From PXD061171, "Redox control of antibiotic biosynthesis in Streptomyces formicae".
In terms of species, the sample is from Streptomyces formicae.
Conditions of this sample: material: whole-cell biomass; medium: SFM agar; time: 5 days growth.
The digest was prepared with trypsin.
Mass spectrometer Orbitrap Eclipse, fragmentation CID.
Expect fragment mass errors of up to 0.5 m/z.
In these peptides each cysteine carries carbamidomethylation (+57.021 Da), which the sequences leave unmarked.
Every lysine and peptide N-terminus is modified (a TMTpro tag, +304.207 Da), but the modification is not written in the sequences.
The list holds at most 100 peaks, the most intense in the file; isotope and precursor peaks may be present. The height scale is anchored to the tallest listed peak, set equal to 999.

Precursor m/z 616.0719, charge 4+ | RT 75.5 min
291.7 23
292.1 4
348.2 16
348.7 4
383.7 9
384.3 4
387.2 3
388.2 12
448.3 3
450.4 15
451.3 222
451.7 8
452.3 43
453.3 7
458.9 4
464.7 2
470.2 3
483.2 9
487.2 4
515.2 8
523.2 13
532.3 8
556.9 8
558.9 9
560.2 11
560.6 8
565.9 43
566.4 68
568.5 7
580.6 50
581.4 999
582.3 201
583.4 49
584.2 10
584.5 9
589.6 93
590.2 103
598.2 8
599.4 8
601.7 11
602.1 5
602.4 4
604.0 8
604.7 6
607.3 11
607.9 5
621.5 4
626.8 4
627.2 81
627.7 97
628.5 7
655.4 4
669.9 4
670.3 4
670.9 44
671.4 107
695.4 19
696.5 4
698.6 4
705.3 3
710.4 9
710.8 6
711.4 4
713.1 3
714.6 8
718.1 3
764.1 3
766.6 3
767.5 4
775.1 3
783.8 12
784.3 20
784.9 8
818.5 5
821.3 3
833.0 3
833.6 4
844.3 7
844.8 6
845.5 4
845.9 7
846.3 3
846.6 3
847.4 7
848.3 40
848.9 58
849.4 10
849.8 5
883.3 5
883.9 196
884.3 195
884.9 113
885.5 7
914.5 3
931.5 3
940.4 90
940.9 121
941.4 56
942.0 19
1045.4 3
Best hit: LYSEQHGGENFEALMK
Conf.: 0.90
Not ruled out: n/a
PTMs: only the fixed ones
Chemical formula: C97[13C]14H171N23[15N]4O33S
Theoretical neutral mass: 2460.2604 Da
Error: -0.8 ppm
Cleavages seen: 6 of 15
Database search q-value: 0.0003
From protein: Aminopeptidase N (KY5_1178, A0A291Q3X4)
Protein positions: 367-382
Protein's organism: Streptomyces formicae
Precursor neutral mass: 2460.258 Da
Order not shown by the fragments: L1-Y2, S3-F11
Peak identities: 581.4 [b2] | 451.3 [y1] | 883.9 [b13(2+)] | 627.7 [y14(3+)] | 940.4 [b14(2+)] | 848.3 [b12(2+)] | 291.7 [y2(2+)] | 784.3 [b11(2+)]